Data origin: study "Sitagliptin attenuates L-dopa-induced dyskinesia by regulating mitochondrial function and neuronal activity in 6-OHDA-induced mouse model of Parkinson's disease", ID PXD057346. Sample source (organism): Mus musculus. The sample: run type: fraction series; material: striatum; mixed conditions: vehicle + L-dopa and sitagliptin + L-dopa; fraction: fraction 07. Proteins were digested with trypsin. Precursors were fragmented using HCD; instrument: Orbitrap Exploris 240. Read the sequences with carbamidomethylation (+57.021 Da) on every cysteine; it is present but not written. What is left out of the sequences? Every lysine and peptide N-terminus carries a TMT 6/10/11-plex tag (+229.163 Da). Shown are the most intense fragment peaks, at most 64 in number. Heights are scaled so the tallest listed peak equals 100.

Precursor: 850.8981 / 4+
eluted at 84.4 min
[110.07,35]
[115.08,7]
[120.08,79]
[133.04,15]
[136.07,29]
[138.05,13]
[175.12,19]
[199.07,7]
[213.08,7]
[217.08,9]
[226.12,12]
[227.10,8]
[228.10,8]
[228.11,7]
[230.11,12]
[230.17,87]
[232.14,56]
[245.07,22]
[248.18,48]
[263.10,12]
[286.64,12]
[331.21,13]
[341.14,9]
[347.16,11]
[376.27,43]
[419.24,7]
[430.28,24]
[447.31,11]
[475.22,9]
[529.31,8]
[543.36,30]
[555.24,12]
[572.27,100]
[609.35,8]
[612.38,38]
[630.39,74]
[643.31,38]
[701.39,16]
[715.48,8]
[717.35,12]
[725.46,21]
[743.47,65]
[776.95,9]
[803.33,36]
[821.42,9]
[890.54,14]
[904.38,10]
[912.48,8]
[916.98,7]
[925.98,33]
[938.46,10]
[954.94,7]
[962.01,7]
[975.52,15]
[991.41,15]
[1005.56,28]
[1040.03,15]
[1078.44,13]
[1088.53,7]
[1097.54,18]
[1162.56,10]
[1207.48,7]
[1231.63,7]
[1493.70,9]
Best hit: TVLSLFDEDEDKVEDESSTCAPQDGR (prob. 0.99)
Modified residues: only the fixed ones | Monoisotopic mass: 3399.6030 Da | Error: -11.7 ppm | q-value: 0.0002 | Protein match: WASH complex subunit 2 (Washc2, Q6PGL7) | Protein positions: 795-820 | Order taken from the database: E8-D11
Labelled peaks:
120.08	immonium F
133.04	immonium C(cam)
175.12	y1
199.07	internal-ES-H2O
217.08	internal-ES
226.12	internal-PQ
230.17	intact tag
232.14	y2
245.07	internal-DE
263.10	internal-FD
286.64	y5^2+
331.21	b1
341.14	internal-PQD
347.16	y3
430.28	b2
475.22	y4
543.36	b3
555.24	y5-NH3
572.27	y5
612.38	b4-H2O
630.39	b4
643.31	y6
701.39	internal-EDKV
715.48	a5
717.35	internal-DEDK
725.46	b5-H2O
743.47	b5
803.33	y7
890.54	b6
904.38	y8
916.98	b12-H2O^2+
925.98	b12^2+
975.52	b13^2+
991.41	y9
1005.56	b7
1040.03	b14^2+
1078.44	y10
1088.53	b15-H2O^2+
1097.54	b15^2+
1207.48	y11
1493.70	b11